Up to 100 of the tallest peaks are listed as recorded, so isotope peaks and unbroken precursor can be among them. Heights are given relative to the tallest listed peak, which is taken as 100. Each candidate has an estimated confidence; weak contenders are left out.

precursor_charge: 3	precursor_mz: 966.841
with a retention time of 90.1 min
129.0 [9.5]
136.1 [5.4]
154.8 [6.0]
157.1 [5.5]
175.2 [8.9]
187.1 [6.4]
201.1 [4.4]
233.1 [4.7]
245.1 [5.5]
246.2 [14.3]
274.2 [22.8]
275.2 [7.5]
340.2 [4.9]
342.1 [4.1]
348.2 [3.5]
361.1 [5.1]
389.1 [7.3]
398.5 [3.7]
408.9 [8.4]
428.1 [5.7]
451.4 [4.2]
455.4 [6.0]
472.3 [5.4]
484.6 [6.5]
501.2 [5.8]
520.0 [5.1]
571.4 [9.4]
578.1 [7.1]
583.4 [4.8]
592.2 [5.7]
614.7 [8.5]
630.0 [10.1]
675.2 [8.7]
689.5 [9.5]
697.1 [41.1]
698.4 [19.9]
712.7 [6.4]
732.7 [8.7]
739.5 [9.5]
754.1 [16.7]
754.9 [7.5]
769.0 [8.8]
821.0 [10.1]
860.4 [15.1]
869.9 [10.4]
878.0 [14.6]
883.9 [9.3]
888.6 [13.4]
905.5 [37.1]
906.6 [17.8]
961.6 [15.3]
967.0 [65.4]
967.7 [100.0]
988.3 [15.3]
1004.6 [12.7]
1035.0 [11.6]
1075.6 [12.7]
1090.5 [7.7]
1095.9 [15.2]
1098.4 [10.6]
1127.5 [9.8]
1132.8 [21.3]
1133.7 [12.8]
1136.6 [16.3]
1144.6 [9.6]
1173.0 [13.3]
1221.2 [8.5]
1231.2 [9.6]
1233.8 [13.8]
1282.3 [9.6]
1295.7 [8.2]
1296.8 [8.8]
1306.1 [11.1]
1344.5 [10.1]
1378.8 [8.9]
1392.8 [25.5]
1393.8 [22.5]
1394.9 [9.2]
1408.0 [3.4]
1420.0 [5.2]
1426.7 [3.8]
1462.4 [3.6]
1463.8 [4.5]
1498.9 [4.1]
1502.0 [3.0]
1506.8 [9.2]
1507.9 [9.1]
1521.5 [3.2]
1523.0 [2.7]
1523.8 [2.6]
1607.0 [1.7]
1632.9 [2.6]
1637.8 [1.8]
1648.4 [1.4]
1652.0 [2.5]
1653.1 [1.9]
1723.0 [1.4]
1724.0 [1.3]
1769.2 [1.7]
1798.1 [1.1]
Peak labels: 136.1 imm(Y), 157.1 y1-H2O, 175.2 y1, 246.2 a2, 274.2 b2, 361.1 b3, 472.3 b4-H2O, 501.2 y4, 689.5 b11^2, 697.1 y12^2, 754.1 b12^2, 860.4 b7, 883.9 b14^2, 905.5 y7, 906.6 y7 13C, 1004.6 y8, 1075.6 y9, 1132.8 y10, 1133.7 y10 13C, 1295.7 y11, 1306.1 b22^2, 1392.8 y12, 1393.8 y12 13C, 1506.8 b12, 1507.9 b12 13C, 1652.0 y14-NH3, 1653.1 y14-NH3 13C
Rank 1: SWSEKELKELFEPYGAVYQINVLR
ID confidence: firm
Mods: none | Backbone bonds with an ion: 13 of 23 | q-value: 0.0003 | Source protein: CUGBP Elav-like family member 2 (Celf2, Q9Z0H4) | Species: Mus musculus | Observed mass: 2897.501 Da | Order taken from the database: S1-W2, E4-L7, K8-F11, Y18-I20, N21-V22

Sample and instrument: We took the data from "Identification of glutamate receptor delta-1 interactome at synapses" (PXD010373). organism=Mus musculus. The sample: strain: Swiss; material: brain synaptic membrane fraction; time: postnatal day 15; extract: immunoprecipitation, on-bead tryptic digest. Protease for the digest: trypsin. Spectra were acquired by HCD fragmentation; the instrument was Orbitrap Fusion Lumos. Fragment tolerance: 0.5 m/z.